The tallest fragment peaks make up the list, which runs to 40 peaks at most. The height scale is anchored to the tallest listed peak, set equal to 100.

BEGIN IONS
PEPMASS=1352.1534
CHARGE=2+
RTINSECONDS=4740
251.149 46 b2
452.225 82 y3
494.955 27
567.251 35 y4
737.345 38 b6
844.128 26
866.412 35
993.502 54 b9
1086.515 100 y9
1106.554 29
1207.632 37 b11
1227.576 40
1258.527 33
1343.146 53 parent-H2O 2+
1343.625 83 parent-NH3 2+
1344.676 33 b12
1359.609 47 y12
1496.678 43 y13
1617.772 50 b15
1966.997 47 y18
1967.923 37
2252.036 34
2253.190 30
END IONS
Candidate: LHLEEDAGKLTHTGDGYSLVDYNR
Estimated probability: 90%
Calculated mass: 2702.2936 Da | Error: -0.5 ppm | Share of listed intensity explained: 72% | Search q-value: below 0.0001 | Order not shown by the fragments: L1-H2, L3-D6, A7-K9, L10-T11, T13-D15, G16-V20, Y22-R24

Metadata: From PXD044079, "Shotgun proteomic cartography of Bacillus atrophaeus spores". The sample was sourced from Bacillus atrophaeus ATCC 9372. Spore proteins briefly migrated on SDS-PAGE, excised as a single band, trypsin digested, and analysed by LC-MS/MS on a Q Exactive HF. Recorded for this sample: strain: ATCC 9372; material: spores; extract: SDS-PAGE single band, trypsin digest. The proteins underwent trypsin digestion. Spectra from Q Exactive HF.